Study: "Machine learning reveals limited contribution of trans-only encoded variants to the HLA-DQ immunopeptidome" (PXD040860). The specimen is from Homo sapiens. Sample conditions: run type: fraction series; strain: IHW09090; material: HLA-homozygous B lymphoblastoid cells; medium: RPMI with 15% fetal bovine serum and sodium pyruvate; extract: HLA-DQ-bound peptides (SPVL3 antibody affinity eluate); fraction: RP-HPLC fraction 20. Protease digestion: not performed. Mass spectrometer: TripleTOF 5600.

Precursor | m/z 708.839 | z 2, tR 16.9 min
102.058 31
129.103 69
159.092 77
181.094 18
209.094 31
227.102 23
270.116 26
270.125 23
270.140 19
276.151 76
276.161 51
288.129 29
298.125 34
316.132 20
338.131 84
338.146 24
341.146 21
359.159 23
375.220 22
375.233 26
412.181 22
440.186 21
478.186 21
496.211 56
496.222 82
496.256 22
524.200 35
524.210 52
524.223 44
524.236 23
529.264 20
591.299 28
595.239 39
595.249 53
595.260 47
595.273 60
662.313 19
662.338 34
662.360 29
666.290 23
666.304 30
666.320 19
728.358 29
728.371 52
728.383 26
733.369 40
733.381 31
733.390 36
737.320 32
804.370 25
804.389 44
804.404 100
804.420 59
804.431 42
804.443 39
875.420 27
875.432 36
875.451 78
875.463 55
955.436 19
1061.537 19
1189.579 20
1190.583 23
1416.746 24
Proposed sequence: EPEWAAAASEVKE - 0.99
PTMs: none; Chemical formula: C62H93N15O23; Explained intensity: 34%; Cleavages seen: 9 of 12; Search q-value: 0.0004; Taxon: Homo sapiens; Measured neutral mass: 1415.663 Da; Residues the ladder does not order: E1-P2, S9-E10, K12-E13
Fragment annotation: y2 (276.151); y3 (375.220); y5 (591.299); y6 (662.338); y7 (733.369); y8 (804.404); y9 (875.451); y10 (1061.537); y11 (1190.583); b2 (227.102); b2-H2O (209.094); b3-H2O (338.131); b4-H2O (524.210); b5-H2O (595.249); b6-H2O (666.290); b7-H2O (737.320); Imm-W (159.092)